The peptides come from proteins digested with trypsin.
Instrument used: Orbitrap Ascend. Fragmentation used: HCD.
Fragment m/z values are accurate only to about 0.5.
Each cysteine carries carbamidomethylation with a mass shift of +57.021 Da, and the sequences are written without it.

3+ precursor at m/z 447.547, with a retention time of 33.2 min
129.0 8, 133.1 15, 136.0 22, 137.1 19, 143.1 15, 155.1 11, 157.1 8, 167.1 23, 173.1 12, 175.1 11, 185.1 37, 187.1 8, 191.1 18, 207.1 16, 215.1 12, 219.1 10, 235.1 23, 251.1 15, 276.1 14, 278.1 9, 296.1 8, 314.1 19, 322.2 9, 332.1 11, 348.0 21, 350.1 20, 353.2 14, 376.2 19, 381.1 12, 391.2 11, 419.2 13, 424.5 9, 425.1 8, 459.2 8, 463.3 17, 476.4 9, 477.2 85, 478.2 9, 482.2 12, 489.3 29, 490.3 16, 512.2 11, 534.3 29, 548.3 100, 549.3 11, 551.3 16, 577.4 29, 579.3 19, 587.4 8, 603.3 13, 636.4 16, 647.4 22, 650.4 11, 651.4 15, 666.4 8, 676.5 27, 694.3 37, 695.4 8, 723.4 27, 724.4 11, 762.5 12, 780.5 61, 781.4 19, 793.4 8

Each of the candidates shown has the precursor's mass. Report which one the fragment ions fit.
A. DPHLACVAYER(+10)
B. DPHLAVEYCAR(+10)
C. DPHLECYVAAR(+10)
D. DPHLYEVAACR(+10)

Option A.

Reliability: near certain, 99%
Identified fragments: 314.1 = y(2) +ER(+10), 477.2 = y(3) +Y, 548.3 = y(4) +A, 647.4 = y(5) +V, 350.1 = b(3) +DPH, 463.3 = b(4) +L, 534.3 = b(5) +A, 694.3 = b(6) +C, 348.0 = b(6)²⁺, 793.4 = b(7) +V, 167.1 = y(1)-H2O, 459.2 = y(3)-H2O, 332.1 = b(3)-H2O, 322.2 = a(3), 666.4 = a(6), 185.1 = y(1) or a(2), 136.0 = Imm-Y, 478.2 = y(3) 13C, 549.3 = y(4) 13C, 695.4 = b(6) 13C